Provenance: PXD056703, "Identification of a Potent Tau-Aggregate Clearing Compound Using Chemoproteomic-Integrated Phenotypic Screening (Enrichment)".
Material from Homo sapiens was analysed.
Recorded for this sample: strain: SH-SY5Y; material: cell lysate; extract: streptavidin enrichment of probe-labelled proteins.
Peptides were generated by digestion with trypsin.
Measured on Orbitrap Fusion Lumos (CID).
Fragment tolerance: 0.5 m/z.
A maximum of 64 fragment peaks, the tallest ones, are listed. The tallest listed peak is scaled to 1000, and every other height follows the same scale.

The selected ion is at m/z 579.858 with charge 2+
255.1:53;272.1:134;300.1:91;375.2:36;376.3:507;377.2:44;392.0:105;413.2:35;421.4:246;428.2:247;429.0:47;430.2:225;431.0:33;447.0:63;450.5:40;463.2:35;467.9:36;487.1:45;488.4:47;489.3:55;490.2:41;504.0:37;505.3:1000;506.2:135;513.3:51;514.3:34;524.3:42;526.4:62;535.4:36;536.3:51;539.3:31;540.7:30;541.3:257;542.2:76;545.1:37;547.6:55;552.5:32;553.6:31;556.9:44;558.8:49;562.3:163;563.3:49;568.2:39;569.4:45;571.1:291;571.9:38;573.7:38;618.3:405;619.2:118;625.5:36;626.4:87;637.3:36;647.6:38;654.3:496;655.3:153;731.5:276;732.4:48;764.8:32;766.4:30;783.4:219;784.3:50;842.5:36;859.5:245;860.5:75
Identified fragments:
y1 376.3
y2 505.3
y3 618.3
y4 731.5
y5 859.5
y5^2+ 430.2
b2 300.1
b3 428.2
b4 541.3
b5 654.3
b6 783.4
y5-H2O^2+ 421.4
b4-NH3 524.3
b5-NH3 637.3
b6-NH3 766.4
a2 272.1
a4 513.3
a5 626.4
prec-H2O^2+ 571.1
y1 M+1 377.2
b3 M+1 429.0
y2 M+1 506.2
b4 M+1 542.2
y3 M+1 619.2
b5 M+1 655.3
y4 M+1 732.4
b6 M+1 784.3
y5 M+1 860.5
Match: WIQLLEK[TMT6plex]
Confidence: 0.99
Mods: a TMT 6/10/11-plex tag on K7
Theoretical neutral mass: 1157.7011 Da
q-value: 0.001
Protein match: Nesprin-2 (SYNE2, Q8WXH0)
Protein's organism: Homo sapiens
Observed mass: 1157.701 Da